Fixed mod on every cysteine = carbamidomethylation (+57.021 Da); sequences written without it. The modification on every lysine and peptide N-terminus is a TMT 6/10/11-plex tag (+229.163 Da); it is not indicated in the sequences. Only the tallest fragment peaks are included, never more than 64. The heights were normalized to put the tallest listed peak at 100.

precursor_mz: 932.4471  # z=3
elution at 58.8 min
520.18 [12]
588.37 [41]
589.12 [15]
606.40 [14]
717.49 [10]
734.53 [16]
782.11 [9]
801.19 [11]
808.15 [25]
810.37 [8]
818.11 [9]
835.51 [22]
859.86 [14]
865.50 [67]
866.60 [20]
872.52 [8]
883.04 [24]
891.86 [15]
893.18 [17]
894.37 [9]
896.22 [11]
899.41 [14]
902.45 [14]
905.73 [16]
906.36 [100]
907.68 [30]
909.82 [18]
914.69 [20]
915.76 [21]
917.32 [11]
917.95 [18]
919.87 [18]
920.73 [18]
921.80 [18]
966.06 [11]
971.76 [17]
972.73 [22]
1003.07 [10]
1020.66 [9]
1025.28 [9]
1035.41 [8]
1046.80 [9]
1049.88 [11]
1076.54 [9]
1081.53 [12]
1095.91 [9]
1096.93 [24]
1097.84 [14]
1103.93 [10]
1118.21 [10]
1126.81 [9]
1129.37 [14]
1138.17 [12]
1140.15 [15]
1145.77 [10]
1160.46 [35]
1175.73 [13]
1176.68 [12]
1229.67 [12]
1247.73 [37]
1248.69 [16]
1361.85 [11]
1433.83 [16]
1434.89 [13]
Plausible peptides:
1. MSGECAPNVSVSVSTSHTTISGGGSR picked at isotope +1 (confidence 0.85)
Molecular formula: C109[13C]4H189N34[15N]O43S2
Calculated mass: 2793.3224 Da
Intensity explained: 36%
Backbone bonds with an ion: 12 of 25
Protein match: Keratin, type II cytoskeletal 1 (KRT1, P04264)
Residues: 493-518
Matched peaks:
b9^2	588.37
y15^2 or y8-NH3	717.49
y8	734.53
b14^2	818.11
y9	835.51
b6	865.50
b6 isotope	866.60
y19^2	917.32
b17-H2O^2	971.76
y10	972.73
b8	1076.54
b20^2	1138.17
y23^2	1145.77
b9	1175.73
b9 isotope	1176.68
b23-H2O^2 or y13-H2O	1229.67
y13	1247.73
y13 isotope	1248.69
b11	1361.85
y15	1433.83
y15 isotope	1434.89

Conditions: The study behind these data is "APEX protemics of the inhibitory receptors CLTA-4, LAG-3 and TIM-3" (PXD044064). The sample under study is from Mus musculus. Proteins were subjected to digestion with trypsin. Fragmentation was carried out by CID, with Orbitrap Fusion as the instrument. Fragment masses are of low resolution, good to about 0.5 m/z.